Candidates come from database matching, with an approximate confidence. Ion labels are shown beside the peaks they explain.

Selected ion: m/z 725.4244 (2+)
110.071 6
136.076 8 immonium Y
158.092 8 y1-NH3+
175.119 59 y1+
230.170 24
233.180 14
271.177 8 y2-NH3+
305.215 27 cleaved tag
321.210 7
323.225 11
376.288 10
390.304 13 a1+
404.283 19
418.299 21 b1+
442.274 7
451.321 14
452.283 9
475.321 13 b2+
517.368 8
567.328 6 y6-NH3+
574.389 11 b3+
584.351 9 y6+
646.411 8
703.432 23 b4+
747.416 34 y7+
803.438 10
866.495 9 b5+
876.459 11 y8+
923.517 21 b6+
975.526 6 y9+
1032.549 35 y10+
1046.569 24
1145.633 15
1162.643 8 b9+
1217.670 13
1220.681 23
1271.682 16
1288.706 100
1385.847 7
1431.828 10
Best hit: (tmtpro)-LGVEYGPAAIR (prob. 99%)
PTMs: a TMTpro tag on the N-terminus | Formula: C60[13C]7H109N15[15N]2O18 | Error: +2.1 ppm | Cleavages seen: 8 of 10 | Protein match: Arginase-2, mitochondrial (Arg2, O08691) | Precursor neutral mass: 1448.834 Da | Residues the ladder does not order: P7-A9

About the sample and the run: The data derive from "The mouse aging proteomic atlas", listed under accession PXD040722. The sample derives from Mus musculus. Experimental condition: strain: C57BL/6J; genotype: wild type; mixed in run: ages 6, 15, 24 and 30 months. The protein sample was treated with trypsin for digestion. Analysis was carried out on Orbitrap Fusion Lumos.